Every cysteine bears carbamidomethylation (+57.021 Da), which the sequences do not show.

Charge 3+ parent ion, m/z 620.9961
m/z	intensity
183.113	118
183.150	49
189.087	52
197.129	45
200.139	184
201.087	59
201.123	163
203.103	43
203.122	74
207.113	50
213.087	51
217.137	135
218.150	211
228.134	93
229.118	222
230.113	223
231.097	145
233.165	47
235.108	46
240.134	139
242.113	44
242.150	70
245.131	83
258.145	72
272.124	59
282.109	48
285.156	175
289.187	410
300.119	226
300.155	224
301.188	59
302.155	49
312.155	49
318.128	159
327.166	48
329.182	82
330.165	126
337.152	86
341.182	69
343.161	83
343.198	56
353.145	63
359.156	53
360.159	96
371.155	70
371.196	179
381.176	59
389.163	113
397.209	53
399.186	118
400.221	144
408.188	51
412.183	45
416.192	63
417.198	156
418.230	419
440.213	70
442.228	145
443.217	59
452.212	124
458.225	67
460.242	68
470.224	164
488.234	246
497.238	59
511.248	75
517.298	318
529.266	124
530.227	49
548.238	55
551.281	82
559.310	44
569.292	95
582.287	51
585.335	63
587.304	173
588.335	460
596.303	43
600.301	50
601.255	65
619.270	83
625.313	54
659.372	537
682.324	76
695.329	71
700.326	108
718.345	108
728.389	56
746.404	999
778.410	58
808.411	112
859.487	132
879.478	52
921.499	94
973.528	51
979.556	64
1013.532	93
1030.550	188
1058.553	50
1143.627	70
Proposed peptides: {"VASTEVMLGNLSAAVEAAK": "99%"}
Mods: none
Molecular formula: C79H137N21O28S
Precursor mass error: +0.1 ppm
Intensity explained: 71%
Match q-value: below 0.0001
Measured neutral mass: 1859.966 Da
Residues whose order the peaks leave open: V1-S3, T4-E5, A18-K19
Ions assigned: y2 +AK 218.150; y3 +A 289.187; y4 +E 418.230; y5 +V 517.298; y6 +A 588.335; y7 +A 659.372; y8 +S 746.404; y9 +L 859.487; y10 +N 973.528; y11 +G 1030.550; y12 +L 1143.627; b3 +VAS 258.145; b5 +TE 488.234; b6 +V 587.304; b7 +M 718.345; y2-H2O 200.139; y2-NH3 201.123; y4-H2O 400.221; y8-H2O 728.389; y11-NH3 1013.532; b3-H2O 240.134; b4-H2O 341.182; b5-H2O 470.224; b6-H2O 569.292; b7-H2O 700.326; a5 460.242; a6 559.310; int ST 189.087; int EA 201.087; int TE-CO 203.103; int TE-H2O 213.087; int ML-CO 217.137; int NL 228.134; int EV 229.118; int SAA 230.113; int TE 231.097; int AAV 242.150; int ML 245.131; int EAA 272.124; int LGN 285.156; int STE-H2O 300.119; int AVE 300.155; int MLG 302.155; int TEV-H2O 312.155; int STE 318.128; int SAAV 329.182; int TEV 330.165; int LSAA 343.198; int EVM 360.159; int ASTE 389.163; int STEV 417.198

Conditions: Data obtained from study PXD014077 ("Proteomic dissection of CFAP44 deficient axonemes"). Organism of origin: Leishmania mexicana MHOM/GT/2001/U1103. Experimental condition: strain: MHOM/GT/2001/U1103 Cas9 T7; material: flagellar skeletons (axonemes) of promastigotes; genotype: parental (Cas9 T7); extract: detergent- and salt-insoluble flagellar skeleton fraction. Digestion was done with trypsin. Mass spectrometer Q Exactive, fragmentation HCD.